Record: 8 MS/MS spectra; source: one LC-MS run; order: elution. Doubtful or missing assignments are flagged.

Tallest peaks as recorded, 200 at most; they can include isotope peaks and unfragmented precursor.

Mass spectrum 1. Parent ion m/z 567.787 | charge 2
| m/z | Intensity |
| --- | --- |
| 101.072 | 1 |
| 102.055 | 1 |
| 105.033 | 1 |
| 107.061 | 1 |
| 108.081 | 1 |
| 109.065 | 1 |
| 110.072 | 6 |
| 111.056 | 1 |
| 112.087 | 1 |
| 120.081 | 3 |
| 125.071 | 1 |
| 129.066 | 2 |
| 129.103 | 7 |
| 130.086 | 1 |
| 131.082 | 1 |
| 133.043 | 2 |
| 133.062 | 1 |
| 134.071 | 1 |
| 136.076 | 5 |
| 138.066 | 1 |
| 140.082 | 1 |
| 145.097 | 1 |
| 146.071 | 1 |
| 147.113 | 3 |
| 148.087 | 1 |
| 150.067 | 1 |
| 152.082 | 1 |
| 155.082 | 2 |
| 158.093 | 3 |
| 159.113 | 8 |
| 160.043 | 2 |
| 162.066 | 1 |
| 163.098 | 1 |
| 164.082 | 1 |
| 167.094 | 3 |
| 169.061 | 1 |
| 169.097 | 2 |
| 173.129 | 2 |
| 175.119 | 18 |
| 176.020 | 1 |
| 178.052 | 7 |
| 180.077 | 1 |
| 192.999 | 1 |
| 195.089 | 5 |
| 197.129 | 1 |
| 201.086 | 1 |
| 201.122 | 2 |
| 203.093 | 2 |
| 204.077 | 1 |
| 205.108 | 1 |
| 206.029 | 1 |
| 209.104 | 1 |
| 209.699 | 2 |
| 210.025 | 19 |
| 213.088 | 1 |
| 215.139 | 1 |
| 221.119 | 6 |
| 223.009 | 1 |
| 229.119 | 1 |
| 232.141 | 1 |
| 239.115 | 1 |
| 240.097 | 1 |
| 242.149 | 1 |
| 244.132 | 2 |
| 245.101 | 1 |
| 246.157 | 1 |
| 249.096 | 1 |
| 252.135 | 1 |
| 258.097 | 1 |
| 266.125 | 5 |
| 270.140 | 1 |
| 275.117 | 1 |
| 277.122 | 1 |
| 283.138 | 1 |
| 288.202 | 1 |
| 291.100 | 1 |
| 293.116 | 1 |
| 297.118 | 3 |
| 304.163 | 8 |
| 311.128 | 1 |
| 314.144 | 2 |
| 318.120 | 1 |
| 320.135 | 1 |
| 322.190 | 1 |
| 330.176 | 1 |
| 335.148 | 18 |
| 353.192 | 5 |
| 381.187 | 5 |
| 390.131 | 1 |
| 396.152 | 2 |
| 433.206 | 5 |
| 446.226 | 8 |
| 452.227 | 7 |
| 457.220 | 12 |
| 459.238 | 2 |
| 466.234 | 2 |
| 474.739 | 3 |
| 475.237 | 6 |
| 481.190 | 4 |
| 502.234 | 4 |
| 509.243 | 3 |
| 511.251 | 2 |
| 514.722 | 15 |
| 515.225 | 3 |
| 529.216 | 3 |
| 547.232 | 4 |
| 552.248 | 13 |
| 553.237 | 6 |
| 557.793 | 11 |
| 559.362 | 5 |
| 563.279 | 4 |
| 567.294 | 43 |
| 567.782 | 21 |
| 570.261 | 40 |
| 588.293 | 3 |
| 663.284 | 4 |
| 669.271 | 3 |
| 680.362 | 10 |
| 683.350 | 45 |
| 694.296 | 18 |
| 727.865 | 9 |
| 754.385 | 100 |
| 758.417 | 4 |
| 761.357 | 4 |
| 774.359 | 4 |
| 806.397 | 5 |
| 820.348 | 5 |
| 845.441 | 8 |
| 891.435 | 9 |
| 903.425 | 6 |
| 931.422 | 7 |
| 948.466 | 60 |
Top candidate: SVGHALHEER
Chance of being right: 0.99
Monoisotopic mass: 1133.5578 Da | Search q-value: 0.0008 | Observed mass: 1133.559 Da
Assignments: 754.385 (y6+); 948.466 (y8+); 683.350 (y5+); 570.261 (y4+); 175.119 (y1+); 552.248 (y4-H2O+); 891.435 (y7+); 446.226 (y7++); 159.113 (a2+); 304.163 (y2+); 452.227 (b5+); 110.072 (immonium H); 553.237 (y4-NH3+); 266.125 (int. GHA); 433.206 (y3+); 353.192 (a4+); 381.187 (b4+); 195.089 (int. GH); 158.093 (y1-NH3+); 167.094 (int. GH-CO); 474.739 (y8++); 169.097 (b2-H2O+); 244.132 (b3+); 396.152 (int. HEE); 112.087 (immonium R-NH3); 322.190 (int. HAL); 209.104 (int. HA); 102.055 (immonium E)

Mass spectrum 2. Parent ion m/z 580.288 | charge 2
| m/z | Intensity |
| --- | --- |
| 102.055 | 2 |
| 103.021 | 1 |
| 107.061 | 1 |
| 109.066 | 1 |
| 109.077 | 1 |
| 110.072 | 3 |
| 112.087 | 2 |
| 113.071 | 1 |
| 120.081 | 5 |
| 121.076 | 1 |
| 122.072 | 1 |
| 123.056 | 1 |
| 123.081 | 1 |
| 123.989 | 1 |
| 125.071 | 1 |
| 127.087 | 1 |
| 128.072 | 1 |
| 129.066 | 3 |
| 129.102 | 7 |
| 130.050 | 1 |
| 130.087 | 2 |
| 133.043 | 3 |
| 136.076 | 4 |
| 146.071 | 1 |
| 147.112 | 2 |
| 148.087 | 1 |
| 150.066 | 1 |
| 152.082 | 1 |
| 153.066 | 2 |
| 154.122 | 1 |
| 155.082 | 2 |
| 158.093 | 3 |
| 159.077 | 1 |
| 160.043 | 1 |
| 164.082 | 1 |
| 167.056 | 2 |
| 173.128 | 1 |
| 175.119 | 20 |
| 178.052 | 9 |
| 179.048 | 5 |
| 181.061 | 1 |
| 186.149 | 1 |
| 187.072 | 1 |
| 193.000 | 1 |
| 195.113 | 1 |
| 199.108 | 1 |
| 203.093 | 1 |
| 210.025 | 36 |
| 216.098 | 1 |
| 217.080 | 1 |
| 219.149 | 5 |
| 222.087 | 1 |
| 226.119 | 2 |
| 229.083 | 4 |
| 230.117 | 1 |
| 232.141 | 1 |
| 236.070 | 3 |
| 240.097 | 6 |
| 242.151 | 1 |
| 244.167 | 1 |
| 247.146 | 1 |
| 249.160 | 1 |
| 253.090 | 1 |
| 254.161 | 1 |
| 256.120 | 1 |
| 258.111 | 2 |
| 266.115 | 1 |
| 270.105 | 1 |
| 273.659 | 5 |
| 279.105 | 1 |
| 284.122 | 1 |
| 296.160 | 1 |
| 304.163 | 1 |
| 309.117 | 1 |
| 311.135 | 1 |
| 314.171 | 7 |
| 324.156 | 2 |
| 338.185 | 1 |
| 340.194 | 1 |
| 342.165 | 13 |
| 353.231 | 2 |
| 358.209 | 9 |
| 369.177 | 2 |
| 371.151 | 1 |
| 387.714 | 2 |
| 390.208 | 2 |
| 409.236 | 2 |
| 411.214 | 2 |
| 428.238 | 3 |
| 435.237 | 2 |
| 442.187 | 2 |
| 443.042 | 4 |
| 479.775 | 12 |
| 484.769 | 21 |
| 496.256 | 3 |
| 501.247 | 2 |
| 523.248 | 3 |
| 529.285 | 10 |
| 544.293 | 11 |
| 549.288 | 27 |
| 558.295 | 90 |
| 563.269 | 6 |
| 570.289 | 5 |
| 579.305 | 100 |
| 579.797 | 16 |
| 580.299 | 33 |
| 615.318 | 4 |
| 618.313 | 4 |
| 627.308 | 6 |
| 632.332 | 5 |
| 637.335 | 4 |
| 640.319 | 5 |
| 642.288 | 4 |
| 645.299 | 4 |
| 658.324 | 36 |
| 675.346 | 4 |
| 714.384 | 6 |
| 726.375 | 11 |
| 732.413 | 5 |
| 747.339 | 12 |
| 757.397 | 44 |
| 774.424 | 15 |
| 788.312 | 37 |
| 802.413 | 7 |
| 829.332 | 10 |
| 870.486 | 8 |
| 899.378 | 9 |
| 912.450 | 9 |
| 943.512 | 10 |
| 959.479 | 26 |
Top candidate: FVGEVGPDPNK via the M+1 peak
Chance of being right: 0.65
Observed mass: 1158.561 Da (M+1 peak)
Assignments: 580.299 (parent++ iso1); 579.797 (parent++); 726.375 (y7+); 912.450 (y9+); 358.209 (y3+); 129.102 (y1-H2O+); 627.308 (y6+); 120.081 (immonium F); 219.149 (a2+); 570.289 (y5+); 147.112 (y1+); 102.055 (immonium E); 130.087 (y1-NH3+); 247.146 (b2+); 304.163 (b3+)

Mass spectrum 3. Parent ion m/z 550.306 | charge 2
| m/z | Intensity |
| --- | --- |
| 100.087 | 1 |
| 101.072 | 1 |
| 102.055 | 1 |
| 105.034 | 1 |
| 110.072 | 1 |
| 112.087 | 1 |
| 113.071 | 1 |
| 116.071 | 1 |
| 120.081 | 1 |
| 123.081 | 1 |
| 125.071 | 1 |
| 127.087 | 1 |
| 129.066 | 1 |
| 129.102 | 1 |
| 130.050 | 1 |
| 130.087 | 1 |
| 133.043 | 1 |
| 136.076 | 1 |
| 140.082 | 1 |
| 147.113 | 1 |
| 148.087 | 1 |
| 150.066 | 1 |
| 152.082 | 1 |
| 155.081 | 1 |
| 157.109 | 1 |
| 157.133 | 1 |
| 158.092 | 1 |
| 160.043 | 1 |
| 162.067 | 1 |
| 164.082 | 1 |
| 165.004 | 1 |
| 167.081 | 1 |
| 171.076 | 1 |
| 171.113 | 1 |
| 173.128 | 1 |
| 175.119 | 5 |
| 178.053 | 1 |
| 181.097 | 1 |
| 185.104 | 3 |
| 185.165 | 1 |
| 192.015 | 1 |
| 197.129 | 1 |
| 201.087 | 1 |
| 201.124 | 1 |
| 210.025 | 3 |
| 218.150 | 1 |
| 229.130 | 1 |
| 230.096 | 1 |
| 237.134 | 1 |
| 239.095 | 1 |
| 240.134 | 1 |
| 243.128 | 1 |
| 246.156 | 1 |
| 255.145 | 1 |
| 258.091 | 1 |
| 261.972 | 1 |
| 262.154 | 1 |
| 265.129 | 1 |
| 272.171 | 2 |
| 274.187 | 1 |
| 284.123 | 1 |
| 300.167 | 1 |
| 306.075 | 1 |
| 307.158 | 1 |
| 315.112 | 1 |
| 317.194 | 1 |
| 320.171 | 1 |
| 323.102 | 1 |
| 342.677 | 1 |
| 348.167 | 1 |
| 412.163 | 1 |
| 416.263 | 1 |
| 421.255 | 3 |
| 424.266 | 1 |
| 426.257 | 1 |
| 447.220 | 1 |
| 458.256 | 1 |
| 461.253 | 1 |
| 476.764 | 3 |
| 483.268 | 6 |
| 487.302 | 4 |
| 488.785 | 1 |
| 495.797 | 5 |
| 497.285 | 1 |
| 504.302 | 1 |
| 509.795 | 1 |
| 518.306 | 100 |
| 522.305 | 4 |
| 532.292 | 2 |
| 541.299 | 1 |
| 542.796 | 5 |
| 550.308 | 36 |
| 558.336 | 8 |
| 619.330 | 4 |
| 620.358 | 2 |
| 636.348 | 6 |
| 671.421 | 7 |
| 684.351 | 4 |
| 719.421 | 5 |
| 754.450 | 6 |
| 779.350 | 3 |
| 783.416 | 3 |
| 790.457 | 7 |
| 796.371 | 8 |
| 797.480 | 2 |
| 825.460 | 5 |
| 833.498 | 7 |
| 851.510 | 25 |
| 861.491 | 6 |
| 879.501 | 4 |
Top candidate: (fo)-RPM(ox)LAAVAAR
Chance of being right: 0.40
Observed mass: 1098.597 Da
Assignments: 518.306 (parent-CH4SO++); 550.308 (parent++); 851.510 (y9-CH4SO+); 558.336 (y6+); 671.421 (y7+); 790.457 (b8-CH4SO+); 861.491 (b9-CH4SO+); 719.421 (b7-CH4SO+); 175.119 (y1+); 487.302 (y5+); 684.351 (b6+); 783.416 (b7+); 185.104 (b1+); 158.092 (y1-NH3+); 412.163 (b3-NH3+); 300.167 (y3-NH3+); 416.263 (y4+); 541.299 (parent-H2O++); 265.129 (b2-NH3+); 229.130 (y2-NH3+); 426.257 (y9-CH4SO++); 458.256 (y9++); 317.194 (y3+); 157.109 (a1+); 112.087 (immonium R-NH3); 307.158 (b5++); 246.156 (y2+); 342.677 (b6++)

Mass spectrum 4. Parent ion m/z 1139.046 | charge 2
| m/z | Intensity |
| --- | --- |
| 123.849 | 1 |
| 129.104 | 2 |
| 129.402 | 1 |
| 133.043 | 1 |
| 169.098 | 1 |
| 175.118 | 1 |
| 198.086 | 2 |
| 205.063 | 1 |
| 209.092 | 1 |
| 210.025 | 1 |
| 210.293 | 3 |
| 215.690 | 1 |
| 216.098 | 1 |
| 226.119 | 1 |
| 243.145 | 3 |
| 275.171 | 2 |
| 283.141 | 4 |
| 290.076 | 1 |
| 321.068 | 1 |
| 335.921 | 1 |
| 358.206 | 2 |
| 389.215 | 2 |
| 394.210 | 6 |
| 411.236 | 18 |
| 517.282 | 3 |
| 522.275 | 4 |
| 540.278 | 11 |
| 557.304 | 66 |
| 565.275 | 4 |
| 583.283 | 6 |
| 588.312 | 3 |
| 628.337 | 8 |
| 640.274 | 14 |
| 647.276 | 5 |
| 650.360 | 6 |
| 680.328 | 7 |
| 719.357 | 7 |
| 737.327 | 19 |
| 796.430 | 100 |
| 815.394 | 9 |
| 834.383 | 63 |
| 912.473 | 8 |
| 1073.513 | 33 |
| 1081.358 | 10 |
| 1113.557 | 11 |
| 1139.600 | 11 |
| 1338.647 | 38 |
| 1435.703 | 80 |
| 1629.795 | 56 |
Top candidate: GSAVAM(ox)GGPPPPQAMDPAAPANKQ via the M+1 peak
Chance of being right: 0.90
Monoisotopic mass: 2275.0725 Da | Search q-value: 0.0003 | Observed mass: 2276.077 Da (M+1 peak)
Assignments: 796.430 (y8+); 1435.703 (y14+); 557.304 (y5+); 1629.795 (y16+); 1338.647 (y13+); 411.236 (int. PANK); 640.274 (int. PPQAMD); 540.278 (y5-NH3+); 815.394 (y16++); 628.337 (y6+); 394.210 (int. PPQA); 583.283 (b8-CH4SO+); 647.276 (b8+); 283.141 (int. PAN); 588.312 (int. PPPPQA); 243.145 (int. NK); 275.171 (y2+); 389.215 (y3+); 198.086 (b3-H2O+); 216.098 (b3+); 169.098 (int. PA); 226.119 (int. PQ); 205.063 (int. M(ox)G)

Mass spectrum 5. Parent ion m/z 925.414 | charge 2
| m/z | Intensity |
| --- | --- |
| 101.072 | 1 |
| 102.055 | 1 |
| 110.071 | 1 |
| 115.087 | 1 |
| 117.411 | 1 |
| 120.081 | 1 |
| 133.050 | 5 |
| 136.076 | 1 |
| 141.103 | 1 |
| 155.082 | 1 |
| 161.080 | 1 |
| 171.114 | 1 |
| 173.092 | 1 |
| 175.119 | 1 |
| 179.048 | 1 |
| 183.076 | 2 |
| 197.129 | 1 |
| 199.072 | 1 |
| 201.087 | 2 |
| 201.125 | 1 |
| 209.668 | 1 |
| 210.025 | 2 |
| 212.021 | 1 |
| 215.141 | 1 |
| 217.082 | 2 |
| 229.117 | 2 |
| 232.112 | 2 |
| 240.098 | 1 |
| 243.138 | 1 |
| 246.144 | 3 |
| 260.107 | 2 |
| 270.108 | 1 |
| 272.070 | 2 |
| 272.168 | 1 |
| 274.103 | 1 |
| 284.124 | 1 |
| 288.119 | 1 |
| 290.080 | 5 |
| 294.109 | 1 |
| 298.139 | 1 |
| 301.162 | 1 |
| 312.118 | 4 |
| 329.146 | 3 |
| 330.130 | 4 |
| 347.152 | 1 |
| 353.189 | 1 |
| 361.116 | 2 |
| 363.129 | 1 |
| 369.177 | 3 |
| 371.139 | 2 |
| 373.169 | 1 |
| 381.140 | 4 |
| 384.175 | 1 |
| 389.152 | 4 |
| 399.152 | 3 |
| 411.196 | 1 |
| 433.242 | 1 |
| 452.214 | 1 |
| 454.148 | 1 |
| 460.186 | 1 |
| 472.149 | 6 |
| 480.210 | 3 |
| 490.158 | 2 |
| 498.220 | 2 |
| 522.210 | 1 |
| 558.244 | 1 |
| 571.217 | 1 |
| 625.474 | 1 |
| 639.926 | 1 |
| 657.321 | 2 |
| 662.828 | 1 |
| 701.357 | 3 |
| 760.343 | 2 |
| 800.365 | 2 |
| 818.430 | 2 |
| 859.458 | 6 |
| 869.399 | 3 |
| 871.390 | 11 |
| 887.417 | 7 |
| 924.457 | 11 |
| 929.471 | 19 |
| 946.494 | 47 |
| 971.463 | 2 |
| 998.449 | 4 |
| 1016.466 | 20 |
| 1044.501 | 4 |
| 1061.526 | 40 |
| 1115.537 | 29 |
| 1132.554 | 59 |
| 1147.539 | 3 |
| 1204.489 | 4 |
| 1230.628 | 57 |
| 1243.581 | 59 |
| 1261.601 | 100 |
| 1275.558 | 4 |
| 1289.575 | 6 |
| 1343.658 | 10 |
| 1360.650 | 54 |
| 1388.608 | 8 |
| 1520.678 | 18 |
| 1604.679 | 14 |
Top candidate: EAEC(cam)VEADSGRLASELN
Chance of being right: 0.99
Monoisotopic mass: 1848.8160 Da | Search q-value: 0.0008 | Observed mass: 1848.813 Da
Assignments: 1261.601 (y12+); 1243.581 (y12-H2O+); 1132.554 (y11+); 1360.650 (y13+); 946.494 (y9+); 1061.526 (y10+); 1115.537 (y11-NH3+); 929.471 (y9-NH3+); 1604.679 (b15+); 1388.608 (b13+); 859.458 (y8+); 472.149 (b4-H2O+); 290.080 (int. EC(cam)); 1044.501 (y10-NH3+); 1204.489 (b11+); 312.118 (b3-H2O+); 330.130 (b3+); 246.144 (y2+); 201.087 (b2+); 232.112 (int. C(cam)V-CO); 229.117 (y2-NH3+); 183.076 (b2-H2O+); 260.107 (int. C(cam)V); 490.158 (b4+); 217.082 (int. SE); 272.070 (int. EC(cam)-H2O); 361.116 (int. AEC(cam)); 173.092 (a2+); 460.186 (int. AEC(cam)V); 571.217 (b5-H2O+); 274.103 (int. ADS); 199.072 (int. SE-H2O); 288.119 (int. ASE); 102.055 (a1+); 270.108 (int. ASE-H2O); 301.162 (int. SGR)

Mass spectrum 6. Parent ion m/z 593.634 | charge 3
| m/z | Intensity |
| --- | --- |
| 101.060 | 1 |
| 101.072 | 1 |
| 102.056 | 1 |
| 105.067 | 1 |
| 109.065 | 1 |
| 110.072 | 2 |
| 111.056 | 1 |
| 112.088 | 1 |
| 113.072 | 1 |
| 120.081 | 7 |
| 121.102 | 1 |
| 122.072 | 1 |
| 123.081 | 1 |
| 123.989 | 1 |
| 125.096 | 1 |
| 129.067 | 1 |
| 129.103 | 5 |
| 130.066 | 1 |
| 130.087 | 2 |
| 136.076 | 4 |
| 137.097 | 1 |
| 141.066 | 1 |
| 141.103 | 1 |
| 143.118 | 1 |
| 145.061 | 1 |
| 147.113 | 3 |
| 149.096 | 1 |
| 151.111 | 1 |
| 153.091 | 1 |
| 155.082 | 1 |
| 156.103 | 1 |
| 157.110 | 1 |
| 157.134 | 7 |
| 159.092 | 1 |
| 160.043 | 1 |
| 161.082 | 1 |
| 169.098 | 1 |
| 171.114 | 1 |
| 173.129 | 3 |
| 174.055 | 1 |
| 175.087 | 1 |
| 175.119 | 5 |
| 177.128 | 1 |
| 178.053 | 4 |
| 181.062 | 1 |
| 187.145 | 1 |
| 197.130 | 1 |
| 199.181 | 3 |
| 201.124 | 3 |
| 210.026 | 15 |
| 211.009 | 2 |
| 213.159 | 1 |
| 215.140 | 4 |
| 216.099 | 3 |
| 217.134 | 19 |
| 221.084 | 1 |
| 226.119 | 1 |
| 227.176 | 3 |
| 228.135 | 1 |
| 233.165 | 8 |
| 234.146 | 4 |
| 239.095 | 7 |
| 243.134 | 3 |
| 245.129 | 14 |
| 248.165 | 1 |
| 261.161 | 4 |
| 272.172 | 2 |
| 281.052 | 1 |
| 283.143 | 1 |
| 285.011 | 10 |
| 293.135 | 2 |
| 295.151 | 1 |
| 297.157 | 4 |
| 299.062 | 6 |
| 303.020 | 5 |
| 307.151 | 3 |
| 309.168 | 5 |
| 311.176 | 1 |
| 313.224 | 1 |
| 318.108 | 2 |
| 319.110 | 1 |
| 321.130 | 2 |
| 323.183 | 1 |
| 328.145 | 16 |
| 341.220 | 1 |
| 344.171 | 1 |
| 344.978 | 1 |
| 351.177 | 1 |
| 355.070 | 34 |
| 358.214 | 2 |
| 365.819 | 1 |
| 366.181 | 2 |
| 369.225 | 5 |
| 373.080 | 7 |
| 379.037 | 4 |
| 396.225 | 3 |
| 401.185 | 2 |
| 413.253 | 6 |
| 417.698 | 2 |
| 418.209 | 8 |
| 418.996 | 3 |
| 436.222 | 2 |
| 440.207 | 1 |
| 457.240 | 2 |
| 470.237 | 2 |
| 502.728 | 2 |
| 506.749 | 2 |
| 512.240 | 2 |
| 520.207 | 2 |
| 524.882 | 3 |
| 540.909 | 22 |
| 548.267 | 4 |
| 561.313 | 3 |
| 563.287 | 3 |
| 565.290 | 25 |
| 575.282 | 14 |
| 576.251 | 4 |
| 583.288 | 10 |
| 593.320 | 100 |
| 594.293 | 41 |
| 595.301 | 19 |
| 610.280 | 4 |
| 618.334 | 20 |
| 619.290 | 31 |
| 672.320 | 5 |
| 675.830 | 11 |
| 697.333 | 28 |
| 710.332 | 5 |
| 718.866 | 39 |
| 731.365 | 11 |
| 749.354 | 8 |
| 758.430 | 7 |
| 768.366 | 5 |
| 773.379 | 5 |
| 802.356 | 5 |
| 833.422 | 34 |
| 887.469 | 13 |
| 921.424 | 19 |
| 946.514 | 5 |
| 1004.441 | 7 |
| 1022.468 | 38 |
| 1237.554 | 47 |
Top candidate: LAPFLSQTSHNFW(ox)SK
Chance of being right: 0.90
Monoisotopic mass: 1777.8788 Da | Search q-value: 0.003 | Observed mass: 1777.880 Da
Assignments: 1237.554 (y10+); 1022.468 (y8+); 619.290 (y10++); 697.333 (y5+); 921.424 (y7+); 675.830 (y11++); 583.288 (y4+); 418.209 (y3-H2O+); 749.354 (y12++); 120.081 (immonium F); 157.134 (a2+); 129.103 (y1-H2O+); 773.379 (b13++); 610.280 (y10-H2O++); 234.146 (y2+); 147.113 (y1+); 358.214 (int. PFL); 110.072 (immonium H); 417.698 (y6++); 502.728 (y8-H2O++); 436.222 (y3+); 130.087 (y1-NH3+); 283.143 (y4-H2O++); 101.072 (immonium Q); 159.092 (immonium W)

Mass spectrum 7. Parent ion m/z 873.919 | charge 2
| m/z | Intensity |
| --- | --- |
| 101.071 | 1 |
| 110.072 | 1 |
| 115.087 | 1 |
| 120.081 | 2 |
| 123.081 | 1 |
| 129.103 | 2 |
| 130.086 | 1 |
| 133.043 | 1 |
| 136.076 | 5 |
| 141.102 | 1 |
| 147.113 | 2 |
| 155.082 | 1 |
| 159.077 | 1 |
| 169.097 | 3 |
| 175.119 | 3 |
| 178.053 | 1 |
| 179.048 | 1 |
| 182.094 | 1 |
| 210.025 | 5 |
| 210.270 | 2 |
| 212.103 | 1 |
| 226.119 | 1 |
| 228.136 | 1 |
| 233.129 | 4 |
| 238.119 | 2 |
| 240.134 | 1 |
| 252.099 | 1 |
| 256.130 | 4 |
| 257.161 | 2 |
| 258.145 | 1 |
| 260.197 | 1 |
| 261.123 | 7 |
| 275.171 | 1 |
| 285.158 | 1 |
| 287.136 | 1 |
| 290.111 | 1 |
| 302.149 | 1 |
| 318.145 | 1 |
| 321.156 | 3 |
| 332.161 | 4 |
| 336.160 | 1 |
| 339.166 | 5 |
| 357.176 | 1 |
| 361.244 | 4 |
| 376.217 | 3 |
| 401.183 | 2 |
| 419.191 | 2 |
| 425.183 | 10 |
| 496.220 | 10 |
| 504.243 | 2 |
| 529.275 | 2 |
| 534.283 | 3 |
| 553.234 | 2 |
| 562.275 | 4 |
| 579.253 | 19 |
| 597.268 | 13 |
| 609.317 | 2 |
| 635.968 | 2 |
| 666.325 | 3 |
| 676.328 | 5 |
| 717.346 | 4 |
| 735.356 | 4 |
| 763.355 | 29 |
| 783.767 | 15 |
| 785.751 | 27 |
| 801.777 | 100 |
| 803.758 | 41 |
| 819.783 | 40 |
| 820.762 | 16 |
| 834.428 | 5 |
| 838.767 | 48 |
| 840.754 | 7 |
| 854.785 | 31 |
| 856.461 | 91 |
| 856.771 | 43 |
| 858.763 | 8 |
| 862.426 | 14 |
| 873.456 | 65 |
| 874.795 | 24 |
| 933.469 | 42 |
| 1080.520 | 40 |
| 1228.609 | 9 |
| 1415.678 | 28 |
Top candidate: YPASTFFAVSNS(fo)ATQK
Chance of being right: 0.75
Next best: YPASTFFAVS(fo)NSATQK, probability 0.05
Observed mass: 1745.823 Da
Assignments, taking the likeliest candidate: 933.469 (y9+); 1080.520 (y10+); 763.355 (y7+); 1415.678 (y13+); 862.426 (y8+); 261.123 (b2+); 676.328 (y6+); 136.076 (immonium Y); 233.129 (a2+); 735.356 (y14-NH3++); 256.130 (int. PAS); 562.275 (y5+); 332.161 (b3+); 376.217 (y3+); 120.081 (immonium F); 504.243 (int. PASTF); 147.113 (y1+); 419.191 (b4+); 257.161 (y2-H2O+); 401.183 (b4-H2O+); 238.119 (int. PAS-H2O); 129.103 (y1-H2O+); 357.176 (int. PAST); 258.145 (y2-NH3+); 275.171 (y2+); 130.086 (y1-NH3+); 101.071 (immonium Q)

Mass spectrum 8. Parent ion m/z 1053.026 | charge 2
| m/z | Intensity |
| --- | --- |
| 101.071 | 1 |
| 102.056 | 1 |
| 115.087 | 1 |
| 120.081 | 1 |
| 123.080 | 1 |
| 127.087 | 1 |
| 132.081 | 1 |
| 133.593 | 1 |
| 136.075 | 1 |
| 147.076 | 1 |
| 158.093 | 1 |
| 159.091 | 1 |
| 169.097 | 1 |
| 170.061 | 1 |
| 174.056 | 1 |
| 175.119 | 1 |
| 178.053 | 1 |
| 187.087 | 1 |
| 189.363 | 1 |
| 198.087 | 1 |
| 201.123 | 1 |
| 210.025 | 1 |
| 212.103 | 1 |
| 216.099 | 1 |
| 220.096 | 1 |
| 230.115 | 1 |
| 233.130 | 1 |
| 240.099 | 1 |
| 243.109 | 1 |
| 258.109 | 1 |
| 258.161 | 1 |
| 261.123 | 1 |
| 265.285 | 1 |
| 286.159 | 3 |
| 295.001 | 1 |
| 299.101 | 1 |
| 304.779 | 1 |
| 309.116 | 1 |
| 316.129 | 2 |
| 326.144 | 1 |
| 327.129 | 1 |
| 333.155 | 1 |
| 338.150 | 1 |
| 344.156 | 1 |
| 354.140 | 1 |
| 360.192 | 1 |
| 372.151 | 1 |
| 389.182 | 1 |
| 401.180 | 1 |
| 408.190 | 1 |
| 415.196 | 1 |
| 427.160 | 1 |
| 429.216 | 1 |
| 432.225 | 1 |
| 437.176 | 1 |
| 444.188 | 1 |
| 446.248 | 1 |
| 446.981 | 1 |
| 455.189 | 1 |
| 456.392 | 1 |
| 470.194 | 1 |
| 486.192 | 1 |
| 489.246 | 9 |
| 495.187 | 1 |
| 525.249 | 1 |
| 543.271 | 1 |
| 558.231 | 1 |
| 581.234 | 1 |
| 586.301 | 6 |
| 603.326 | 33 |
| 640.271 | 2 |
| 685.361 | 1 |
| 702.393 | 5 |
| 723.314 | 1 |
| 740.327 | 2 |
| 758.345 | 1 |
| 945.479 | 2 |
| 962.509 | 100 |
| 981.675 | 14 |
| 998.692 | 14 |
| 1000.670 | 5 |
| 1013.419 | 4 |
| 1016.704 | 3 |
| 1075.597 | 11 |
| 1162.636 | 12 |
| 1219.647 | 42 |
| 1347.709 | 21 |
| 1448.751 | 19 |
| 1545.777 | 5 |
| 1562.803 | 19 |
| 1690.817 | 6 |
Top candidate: VWEQNTQGSIPYVPW(diox)LR
Chance of being right: 0.85
Monoisotopic mass: 2104.0378 Da | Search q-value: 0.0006 | Observed mass: 2104.037 Da
Assignments: 962.509 (y7+); 1219.647 (y10+); 603.326 (y4+); 1347.709 (y11+); 1448.751 (y12+); 1562.803 (y13+); 1162.636 (y9+); 1075.597 (y8+); 489.246 (y3-NH3+); 586.301 (y4-NH3+); 1545.777 (y13-NH3+); 702.393 (y5+); 286.159 (b2+); 945.479 (y7-NH3+); 640.271 (b5-NH3+); 316.129 (int. WE); 415.196 (b3+); 258.161 (a2+); 444.188 (int. WEQ); 758.345 (b6+); 326.144 (int. QNT-H2O); 685.361 (y5-NH3+); 175.119 (y1+); 344.156 (int. QNT); 240.099 (int. EQ-H2O); 258.109 (int. EQ); 261.123 (int. PY); 372.151 (int. EQN); 429.216 (int. PW(diox)L); 558.231 (int. WEQN); 354.140 (int. EQN-H2O); 243.109 (int. QN); 525.249 (b4-H2O+); 360.192 (int. PYV); 401.180 (int. NTQG); 159.091 (immonium W); 233.130 (int. PY-CO); 198.087 (int. NT-H2O); 230.115 (int. TQ); 216.099 (int. NT); 212.103 (int. TQ-H2O); 136.075 (immonium Y); 101.071 (immonium Q); 158.093 (y1-NH3+); 201.123 (int. SI); 102.056 (immonium E)

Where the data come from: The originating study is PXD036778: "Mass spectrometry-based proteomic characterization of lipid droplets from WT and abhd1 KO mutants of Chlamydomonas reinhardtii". Sample: Chlamydomonas reinhardtii. Lipid droplets were isolated from nitrogen-starved Chlamydomonas reinhardtii wild type and two abhd1 insertional knockout mutants. Label-free proteomics compares the LD protein composition between the mutants and wild type, with three replicates each. Recorded for this sample: material: isolated lipid droplets; treatment: nitrogen starvation; genotype: abhd1-1 knockout. Digestion was done with trypsin. Tandem mass spectra were obtained on Q Exactive HF.